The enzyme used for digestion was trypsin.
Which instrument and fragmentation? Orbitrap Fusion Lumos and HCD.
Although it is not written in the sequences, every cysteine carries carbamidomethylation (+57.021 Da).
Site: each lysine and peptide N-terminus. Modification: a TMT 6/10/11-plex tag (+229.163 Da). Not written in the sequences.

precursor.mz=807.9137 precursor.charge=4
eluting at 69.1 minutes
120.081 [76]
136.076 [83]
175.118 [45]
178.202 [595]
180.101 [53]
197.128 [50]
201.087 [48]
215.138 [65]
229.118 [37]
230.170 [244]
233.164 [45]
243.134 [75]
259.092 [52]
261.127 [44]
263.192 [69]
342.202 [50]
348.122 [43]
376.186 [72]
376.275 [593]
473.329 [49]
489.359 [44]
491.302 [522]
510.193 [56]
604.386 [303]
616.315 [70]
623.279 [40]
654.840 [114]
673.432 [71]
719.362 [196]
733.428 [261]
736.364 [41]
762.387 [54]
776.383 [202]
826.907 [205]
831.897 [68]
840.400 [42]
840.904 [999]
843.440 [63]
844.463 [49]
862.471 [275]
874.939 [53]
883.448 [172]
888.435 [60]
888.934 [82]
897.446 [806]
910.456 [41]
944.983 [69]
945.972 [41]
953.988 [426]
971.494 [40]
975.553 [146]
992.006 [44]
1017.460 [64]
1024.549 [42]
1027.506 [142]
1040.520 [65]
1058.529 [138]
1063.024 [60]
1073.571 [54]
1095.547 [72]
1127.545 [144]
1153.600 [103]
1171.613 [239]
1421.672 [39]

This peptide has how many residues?
23 residues.

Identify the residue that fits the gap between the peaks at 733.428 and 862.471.
That is a gap of 129.043, so it matches glutamate (E) (residue mass 129.043).

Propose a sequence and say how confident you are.
EQELNQSIHENEILM[Oxidation]AELEELDK
Match probability: 99%

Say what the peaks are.
y1	376.275
y2	491.302
y3	604.386
y4	733.428
y5	862.471
y6	975.553
b3	616.315
b5	843.440
b6	971.494
b7	1058.529
b8	1171.613
b9++	654.840
b10++	719.362
b11++	776.383
b12++	840.904
b13++	897.446
b14++	953.988
b15++	1027.506
b16++	1063.024
b17++	1127.545
y5-H2O	844.463
b7-H2O	1040.520
b8-H2O	1153.600
b12-H2O++	831.897
b13-H2O++	888.435
b13-NH3++	888.934
b14-H2O++	944.983
internal AE	201.087
internal EL-CO	215.138
internal LD	229.118
internal EL	243.134
internal EE	259.092
internal LM[Oxidation]	261.127
internal M[Oxidation]AE	348.122
internal HENE	510.193
cleaved tag	230.170

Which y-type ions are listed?
y1, y2, y3, y4, y5 and y6.